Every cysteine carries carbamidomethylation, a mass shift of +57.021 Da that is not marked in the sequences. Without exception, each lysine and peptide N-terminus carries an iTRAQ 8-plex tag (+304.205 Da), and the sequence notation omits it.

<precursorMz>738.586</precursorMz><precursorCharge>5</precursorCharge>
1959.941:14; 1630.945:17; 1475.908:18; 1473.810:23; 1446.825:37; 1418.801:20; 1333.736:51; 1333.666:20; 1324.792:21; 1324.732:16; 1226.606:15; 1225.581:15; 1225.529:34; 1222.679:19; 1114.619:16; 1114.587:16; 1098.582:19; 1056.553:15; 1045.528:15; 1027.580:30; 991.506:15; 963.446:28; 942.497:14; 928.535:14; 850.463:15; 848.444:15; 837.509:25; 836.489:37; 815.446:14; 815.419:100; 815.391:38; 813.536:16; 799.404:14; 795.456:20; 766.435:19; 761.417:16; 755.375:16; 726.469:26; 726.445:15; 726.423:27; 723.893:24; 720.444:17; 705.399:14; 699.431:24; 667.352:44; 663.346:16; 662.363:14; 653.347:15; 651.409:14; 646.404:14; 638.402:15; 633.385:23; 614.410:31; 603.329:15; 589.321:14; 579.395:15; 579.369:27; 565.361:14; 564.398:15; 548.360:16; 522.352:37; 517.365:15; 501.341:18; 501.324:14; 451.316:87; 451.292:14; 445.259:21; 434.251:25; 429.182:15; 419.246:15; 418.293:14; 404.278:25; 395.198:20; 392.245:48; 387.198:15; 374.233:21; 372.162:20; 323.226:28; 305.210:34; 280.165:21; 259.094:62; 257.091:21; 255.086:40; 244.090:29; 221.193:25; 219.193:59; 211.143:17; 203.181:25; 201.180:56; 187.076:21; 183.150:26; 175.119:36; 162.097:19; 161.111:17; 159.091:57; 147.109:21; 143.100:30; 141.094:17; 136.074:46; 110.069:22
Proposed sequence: SPPLHPGTNQLLADQDNFDPISVLPTGFTHR, 90%
Elemental formula: C158[13C]7H254N45[15N]O50; Calculated monoisotopic mass: 3687.8952 Da; Share of listed intensity explained: 23%; Bond coverage: 12 of 30; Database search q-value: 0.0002; Residues the ladder does not order: P2-L4, P6-N9, L12-A13, D14-D19, P20-I21, V23-L24, P25-H30
Peak assignments:
815.419,y7+
1333.736,b10+
392.245,b1+
667.352,b10++
836.489,b5+
1446.825,b11+
175.119,y1+
305.210,cleaved tag
1027.580,y9+
699.431,b4+
723.893,b11++
110.069,immonium H
1418.801,a11+
1630.945,b13+
1114.587,y10+
1324.732,y12+
603.329,b9++

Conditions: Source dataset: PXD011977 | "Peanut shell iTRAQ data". The sample was sourced from Arachis hypogaea. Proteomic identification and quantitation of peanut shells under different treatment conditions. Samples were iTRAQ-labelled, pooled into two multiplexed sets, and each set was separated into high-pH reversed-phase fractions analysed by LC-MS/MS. Proteolysis was carried out with trypsin. Instrument used: TripleTOF 5600.